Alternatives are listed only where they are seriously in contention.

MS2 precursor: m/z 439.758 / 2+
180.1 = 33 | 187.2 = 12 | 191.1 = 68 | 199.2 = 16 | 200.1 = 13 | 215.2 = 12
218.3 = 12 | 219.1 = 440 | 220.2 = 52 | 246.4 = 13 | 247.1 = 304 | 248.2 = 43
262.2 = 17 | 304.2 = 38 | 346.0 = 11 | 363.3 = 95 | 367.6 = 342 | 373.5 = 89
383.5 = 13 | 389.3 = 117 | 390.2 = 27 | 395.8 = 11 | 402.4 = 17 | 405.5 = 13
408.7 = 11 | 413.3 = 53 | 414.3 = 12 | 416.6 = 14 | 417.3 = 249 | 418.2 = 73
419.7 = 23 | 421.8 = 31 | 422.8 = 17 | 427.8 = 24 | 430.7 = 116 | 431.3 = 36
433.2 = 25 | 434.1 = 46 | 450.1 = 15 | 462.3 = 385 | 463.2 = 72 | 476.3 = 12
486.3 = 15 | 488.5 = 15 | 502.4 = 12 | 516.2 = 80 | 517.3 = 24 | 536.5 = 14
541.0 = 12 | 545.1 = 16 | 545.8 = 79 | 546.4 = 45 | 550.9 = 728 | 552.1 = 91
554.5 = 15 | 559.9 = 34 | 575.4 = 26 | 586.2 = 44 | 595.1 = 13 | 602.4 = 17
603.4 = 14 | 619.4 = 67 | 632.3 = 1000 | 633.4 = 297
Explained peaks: 363.3 -> y3, 462.3 -> y4, 575.4 -> y5, 632.3 -> y6, 247.1 -> b2, 304.2 -> b3, 417.3 -> b4, 516.2 -> b5, 219.1 -> a2, 389.3 -> a4, 430.7 -> prec-H2O^2, 418.2 -> b4 isotope, 463.2 -> y4 isotope, 517.3 -> b5 isotope, 633.4 -> y6 isotope
Peptide candidates:
#1 FVGIVTSR, 0.99
Mods: none; Elemental formula: C40H67N11O11; Matched intensity: 58%; Cleavages seen: 4 of 7; Precursor neutral mass: 877.501 Da; Residues whose order the peaks leave open: F1-V2, T6-R8

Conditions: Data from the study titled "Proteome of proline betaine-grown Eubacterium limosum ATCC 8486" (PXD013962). The sample comes from Eubacterium limosum. Experimental condition: strain: ATCC 8486; material: cells; medium: defined medium with 50 mM proline betaine; treatment: growth substrate proline betaine. Digested with trypsin. The data come from Orbitrap Fusion. Fragment tolerance: 0.5 m/z.